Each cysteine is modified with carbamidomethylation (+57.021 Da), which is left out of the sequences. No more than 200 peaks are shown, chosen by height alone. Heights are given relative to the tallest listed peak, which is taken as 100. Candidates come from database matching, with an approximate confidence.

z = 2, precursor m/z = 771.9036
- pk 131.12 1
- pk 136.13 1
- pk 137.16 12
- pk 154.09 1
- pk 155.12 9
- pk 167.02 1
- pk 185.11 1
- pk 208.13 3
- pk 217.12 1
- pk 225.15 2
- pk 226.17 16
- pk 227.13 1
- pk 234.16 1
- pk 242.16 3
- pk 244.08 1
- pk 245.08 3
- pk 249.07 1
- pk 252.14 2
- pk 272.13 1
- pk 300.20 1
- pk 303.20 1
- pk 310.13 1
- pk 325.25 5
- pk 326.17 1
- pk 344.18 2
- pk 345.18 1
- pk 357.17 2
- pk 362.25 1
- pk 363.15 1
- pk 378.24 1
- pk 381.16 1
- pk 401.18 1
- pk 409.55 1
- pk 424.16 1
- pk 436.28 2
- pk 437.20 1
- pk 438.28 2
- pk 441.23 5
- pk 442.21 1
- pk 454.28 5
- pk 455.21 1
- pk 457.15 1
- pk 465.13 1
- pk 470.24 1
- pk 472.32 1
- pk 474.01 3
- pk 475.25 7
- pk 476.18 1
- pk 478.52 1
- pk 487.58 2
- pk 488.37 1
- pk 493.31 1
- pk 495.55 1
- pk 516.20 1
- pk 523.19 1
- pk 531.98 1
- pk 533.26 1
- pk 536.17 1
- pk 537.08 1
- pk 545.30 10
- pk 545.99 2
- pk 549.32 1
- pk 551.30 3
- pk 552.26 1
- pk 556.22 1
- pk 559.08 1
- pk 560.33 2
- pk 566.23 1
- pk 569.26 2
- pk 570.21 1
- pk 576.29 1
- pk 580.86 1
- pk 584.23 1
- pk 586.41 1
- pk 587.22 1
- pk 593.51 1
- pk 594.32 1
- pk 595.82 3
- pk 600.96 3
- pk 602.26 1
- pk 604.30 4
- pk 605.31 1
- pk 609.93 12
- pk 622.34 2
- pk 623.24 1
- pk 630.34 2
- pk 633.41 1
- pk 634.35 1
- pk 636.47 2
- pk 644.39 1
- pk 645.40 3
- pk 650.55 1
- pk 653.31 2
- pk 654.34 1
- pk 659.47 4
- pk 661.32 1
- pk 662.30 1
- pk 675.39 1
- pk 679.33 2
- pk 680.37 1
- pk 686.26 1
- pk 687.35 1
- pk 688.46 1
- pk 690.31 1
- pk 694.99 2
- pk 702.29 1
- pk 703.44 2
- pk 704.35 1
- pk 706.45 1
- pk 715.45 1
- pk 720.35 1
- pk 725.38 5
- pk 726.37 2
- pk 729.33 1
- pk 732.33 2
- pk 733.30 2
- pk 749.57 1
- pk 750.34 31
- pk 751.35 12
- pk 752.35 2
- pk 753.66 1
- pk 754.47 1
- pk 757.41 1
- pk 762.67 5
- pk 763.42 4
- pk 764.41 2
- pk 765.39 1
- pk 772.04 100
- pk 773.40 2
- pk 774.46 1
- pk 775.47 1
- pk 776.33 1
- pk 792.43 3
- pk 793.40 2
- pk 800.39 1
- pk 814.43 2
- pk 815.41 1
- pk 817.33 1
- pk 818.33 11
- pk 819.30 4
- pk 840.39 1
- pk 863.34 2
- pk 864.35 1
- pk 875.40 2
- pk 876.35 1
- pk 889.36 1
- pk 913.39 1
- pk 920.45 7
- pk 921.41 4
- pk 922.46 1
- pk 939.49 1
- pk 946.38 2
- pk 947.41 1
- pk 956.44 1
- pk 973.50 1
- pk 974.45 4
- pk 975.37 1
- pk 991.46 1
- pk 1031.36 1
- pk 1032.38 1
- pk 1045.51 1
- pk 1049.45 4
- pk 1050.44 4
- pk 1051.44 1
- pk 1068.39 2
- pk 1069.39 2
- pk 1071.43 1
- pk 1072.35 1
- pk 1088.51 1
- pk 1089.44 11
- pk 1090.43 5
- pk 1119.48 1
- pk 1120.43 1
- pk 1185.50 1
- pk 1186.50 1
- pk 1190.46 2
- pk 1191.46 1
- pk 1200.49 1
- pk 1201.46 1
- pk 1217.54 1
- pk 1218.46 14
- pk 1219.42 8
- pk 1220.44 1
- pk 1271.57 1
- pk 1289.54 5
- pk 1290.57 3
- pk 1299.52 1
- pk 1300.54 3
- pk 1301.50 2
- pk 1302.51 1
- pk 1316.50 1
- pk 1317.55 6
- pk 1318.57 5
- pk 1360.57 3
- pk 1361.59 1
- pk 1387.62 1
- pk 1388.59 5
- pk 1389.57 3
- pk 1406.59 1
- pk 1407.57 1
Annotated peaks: 155.12 -> y(1) +K(+8.01); 226.17 -> y(2) +A; 325.25 -> y(3) +V; 454.28 -> y(4) +E; 569.26 -> y(5) +D; 725.38 -> y(7) +GV; 840.39 -> y(8) +D; 939.49 -> y(9) +V; 303.20 -> b(2) +R(+10.01)K(+8.01); 475.25 -> b(4) +GD; 604.30 -> b(5) +E; 703.44 -> b(6) +V; 818.33 -> b(7) +D; 875.40 -> b(8) +G; 974.45 -> b(9) +V; 1089.44 -> b(10) +D; 545.30 -> b(10)(2+); 1218.46 -> b(11) +E; 609.93 -> b(11)(2+); 1317.55 -> b(12) +V; 659.47 -> b(12)(2+); 1388.59 -> b(13) +A; 137.16 -> y(1)-18; 208.13 -> y(2)-18; 436.28 -> y(4)-18; 551.30 -> y(5)-18; 800.39 -> b(7)-18; 956.44 -> b(9)-18; 1200.49 -> b(11)-18; 1300.54 -> b(12)-17; 576.29 -> a(5); 675.39 -> a(6); 437.20 -> y(4)-18+i; 455.21 -> y(4)+i; 476.18 -> b(4)+i; 552.26 -> y(5)-18+i; 570.21 -> y(5)+i; 605.31 -> b(5)+i; 704.35 -> b(6)+i; 726.37 -> y(7)+i; 819.30 -> b(7)+i; 876.35 -> b(8)+i; 975.37 -> b(9)+i; 1090.43 -> b(10)+i; 1219.42 -> b(11)+i; 1301.50 -> b(12)-17+i; 1318.57 -> b(12)+i; 1389.57 -> b(13)+i
Top hit: R(+10.01)K(+8.01)GDEVDGVDEVAK(+8.01) (prob. 99%)
Modified residues: a heavy SILAC label on R1, a heavy SILAC label on K2 and a heavy SILAC label on K14
Molecular formula: C44[13C]18H105N11[15N]8O25
Cleavages seen: 11 of 13
Neutral mass: 1541.793 Da

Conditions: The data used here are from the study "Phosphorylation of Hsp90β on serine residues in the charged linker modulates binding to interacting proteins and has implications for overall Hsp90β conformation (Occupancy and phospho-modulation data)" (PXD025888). This sample is of Homo sapiens origin. MS instrument: Orbitrap Fusion. Fragment masses are of low resolution, good to about 0.5 m/z.